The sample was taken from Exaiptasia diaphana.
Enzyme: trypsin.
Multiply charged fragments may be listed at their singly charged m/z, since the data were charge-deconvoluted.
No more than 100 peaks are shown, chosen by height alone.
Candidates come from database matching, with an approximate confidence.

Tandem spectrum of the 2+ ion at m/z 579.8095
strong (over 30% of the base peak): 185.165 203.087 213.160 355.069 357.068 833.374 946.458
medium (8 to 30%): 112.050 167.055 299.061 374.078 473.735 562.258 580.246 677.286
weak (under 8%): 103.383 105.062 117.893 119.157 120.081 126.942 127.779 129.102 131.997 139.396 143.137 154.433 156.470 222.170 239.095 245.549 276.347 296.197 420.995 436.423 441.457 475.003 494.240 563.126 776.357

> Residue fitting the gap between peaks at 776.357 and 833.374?
The distance between the peaks is 57.017, which fits the residue mass of glycine (G), 57.021.

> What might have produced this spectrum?
IVIGVDNESGR - 0.99

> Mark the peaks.
| m/z | ion |
|---|---|
| 185.165 | a(2) |
| 213.160 | b(2) |
| 473.735 | y(9)++ |
| 562.258 | y(5) |
| 677.286 | y(6) |
| 776.357 | y(7) |
| 833.374 | y(8) |
| 946.458 | y(9) |

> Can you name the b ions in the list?
b2.

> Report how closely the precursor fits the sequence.
m/z (calc) = 579.8093; error = +0.3 ppm.

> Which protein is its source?
Actinoporin (A0A913X0N5), residues 134 to 144; it is shared, with other genes numbering 2.

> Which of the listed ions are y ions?
y5, y6, y7, y8 and y9.